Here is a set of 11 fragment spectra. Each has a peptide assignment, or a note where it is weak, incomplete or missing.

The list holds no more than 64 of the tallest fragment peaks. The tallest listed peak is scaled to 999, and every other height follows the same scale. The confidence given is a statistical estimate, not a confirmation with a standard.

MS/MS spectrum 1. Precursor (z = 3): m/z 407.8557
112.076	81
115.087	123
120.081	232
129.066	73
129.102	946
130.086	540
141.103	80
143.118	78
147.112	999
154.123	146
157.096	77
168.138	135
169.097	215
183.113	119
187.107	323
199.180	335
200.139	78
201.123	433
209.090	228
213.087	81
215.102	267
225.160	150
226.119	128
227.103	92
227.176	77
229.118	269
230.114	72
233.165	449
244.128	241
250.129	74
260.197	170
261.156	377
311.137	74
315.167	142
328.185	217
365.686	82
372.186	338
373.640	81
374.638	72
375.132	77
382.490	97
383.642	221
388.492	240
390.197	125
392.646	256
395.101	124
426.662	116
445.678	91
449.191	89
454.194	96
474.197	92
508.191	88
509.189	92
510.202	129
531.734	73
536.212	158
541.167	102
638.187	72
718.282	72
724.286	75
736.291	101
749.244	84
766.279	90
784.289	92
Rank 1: no confident match

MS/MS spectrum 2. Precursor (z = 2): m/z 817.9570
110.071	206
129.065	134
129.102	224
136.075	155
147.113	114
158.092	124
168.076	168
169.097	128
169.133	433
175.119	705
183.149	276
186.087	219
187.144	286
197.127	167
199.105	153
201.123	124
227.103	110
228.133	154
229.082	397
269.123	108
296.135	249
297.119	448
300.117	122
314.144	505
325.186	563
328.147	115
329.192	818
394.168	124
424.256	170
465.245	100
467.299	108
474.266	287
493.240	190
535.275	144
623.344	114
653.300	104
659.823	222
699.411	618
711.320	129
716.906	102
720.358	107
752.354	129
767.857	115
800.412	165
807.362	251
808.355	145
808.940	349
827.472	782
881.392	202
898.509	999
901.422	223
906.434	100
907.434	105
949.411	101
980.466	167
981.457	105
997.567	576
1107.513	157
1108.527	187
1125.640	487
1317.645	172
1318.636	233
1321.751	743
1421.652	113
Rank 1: QGQPVQVAGAPASGLVR, 99%
Modified residues: none
Calculated monoisotopic mass: 1633.8900 Da
Error: +5.8 ppm
Matched intensity: 57%
Order not shown by the fragments: Q1-G2, P4-V5, G9-A10, P11-V16
Labelled peaks:
129.065: internal AG
158.092: a2
168.076: b2-H2O
169.097: internal AP
169.133: internal PV-CO
175.119: y1
186.087: b2
197.127: internal PV
228.133: internal VQ
296.135: b3-H2O
297.119: b3-NH3
314.144: b3
325.186: internal QPV
394.168: b4-NH3
424.256: internal PVQV
493.240: b5-NH3
699.411: y7
716.906: y15-NH3²⁺
720.358: b7-NH3
808.940: precursor-H2O²⁺
827.472: y9
898.509: y10
997.567: y11
1125.640: y12
1321.751: y14

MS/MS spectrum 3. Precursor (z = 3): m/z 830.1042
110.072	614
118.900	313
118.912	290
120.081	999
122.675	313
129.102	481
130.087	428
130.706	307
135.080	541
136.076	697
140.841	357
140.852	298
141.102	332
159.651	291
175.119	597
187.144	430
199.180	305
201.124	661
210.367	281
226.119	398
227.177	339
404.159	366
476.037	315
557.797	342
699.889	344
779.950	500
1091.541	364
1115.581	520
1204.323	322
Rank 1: not identified

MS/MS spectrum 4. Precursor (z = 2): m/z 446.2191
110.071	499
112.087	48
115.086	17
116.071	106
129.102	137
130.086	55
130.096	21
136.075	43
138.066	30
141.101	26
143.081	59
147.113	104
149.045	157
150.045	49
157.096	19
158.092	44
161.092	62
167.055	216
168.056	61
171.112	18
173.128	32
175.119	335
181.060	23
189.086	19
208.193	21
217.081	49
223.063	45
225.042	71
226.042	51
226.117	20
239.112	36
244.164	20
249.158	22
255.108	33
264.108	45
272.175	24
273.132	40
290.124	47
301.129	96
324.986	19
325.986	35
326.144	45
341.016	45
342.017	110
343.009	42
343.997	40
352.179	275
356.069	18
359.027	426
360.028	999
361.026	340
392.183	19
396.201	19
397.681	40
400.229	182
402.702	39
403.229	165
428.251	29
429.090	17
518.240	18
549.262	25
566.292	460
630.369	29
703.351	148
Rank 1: STHYLDR, 80%
Labelled peaks:
110.071: H immonium
112.087: R-NH3 immonium
136.075: Y immonium
158.092: y1-NH3
161.092: a2
175.119: y1
189.086: b2
326.144: b3
352.179: y5²⁺
392.183: internal YLD
402.702: y6²⁺
403.229: y3
549.262: y4-NH3
566.292: y4
703.351: y5

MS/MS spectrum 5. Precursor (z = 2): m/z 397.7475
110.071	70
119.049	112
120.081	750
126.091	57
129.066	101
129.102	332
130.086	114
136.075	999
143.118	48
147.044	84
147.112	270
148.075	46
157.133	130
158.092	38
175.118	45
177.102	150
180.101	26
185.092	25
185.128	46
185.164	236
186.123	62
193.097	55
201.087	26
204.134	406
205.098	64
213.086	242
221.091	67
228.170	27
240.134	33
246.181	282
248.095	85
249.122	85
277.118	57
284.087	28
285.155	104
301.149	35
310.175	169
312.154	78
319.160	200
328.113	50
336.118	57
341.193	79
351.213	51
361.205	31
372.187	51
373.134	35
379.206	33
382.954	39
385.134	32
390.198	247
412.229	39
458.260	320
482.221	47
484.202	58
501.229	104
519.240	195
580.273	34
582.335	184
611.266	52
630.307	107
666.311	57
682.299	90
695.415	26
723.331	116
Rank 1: VIGIAHGK, 95%
Modified residues: none
Calculated monoisotopic mass: 793.4810 Da
Error: -0.7 ppm
Matched intensity: 23%
Order not shown by the fragments: G3-I4
Labelled peaks:
110.071: H immonium
129.102: y1-H2O
130.086: y1-NH3
147.112: y1
185.164: a2
186.123: y2-H2O
204.134: y2
341.193: y3
412.229: y4
582.335: y6
695.415: y7

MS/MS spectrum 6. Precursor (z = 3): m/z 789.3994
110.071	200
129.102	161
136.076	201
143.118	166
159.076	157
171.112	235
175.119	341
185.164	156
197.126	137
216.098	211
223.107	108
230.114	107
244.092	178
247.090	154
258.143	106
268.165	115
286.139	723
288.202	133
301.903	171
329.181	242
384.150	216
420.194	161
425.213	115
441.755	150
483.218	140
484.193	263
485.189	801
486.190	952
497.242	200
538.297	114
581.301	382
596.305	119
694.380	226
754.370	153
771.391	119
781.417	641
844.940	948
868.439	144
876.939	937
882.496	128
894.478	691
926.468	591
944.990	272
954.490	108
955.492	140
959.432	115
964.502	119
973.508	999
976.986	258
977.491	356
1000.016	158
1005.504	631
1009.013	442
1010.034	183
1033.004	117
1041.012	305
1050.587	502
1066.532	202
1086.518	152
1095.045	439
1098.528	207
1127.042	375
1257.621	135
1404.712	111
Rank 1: no reliable match

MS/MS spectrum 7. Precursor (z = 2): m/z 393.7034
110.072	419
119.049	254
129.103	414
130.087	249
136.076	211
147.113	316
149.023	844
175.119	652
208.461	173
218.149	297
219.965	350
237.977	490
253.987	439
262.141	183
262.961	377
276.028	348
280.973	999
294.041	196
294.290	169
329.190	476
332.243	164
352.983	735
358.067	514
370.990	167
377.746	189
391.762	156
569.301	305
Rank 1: none found

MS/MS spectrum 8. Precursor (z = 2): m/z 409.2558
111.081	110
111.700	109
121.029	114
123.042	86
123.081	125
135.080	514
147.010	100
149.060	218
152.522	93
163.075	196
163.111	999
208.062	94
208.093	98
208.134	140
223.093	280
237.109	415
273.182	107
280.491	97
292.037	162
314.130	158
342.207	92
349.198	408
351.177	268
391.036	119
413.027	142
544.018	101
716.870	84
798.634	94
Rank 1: unknown

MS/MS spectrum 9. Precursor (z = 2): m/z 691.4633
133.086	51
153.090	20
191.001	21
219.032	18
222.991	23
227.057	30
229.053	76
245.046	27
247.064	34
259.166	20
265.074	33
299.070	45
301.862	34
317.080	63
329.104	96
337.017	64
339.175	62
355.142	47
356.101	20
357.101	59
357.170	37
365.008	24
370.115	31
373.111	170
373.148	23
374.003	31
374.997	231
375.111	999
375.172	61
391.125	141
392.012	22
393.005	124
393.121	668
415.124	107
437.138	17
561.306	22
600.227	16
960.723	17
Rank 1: no reliable match

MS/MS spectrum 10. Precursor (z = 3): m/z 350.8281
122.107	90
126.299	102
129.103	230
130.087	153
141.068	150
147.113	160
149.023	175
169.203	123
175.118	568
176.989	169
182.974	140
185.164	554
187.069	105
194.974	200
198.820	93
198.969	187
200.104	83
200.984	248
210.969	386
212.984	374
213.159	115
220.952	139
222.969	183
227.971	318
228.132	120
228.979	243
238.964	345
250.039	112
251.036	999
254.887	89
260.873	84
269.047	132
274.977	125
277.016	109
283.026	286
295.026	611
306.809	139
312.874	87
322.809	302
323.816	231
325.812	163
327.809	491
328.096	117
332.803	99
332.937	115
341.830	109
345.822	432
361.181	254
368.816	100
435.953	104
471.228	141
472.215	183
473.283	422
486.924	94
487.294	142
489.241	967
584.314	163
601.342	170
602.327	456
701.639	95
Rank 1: unknown

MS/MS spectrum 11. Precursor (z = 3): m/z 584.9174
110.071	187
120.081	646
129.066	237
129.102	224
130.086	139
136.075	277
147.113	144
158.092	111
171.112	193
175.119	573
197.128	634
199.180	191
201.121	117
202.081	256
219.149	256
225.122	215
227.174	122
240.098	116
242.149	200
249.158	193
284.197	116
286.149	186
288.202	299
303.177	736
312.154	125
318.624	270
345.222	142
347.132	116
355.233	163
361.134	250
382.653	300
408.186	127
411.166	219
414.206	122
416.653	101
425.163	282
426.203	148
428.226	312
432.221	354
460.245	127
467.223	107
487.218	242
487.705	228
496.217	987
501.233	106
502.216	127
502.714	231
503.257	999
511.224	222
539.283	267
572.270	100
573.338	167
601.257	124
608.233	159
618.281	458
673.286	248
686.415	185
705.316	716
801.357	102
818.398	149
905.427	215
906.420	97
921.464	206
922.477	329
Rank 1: no confident match

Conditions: The enzyme used for digestion was trypsin. The fragmentation method was HCD, and the measurements were made on Q Exactive.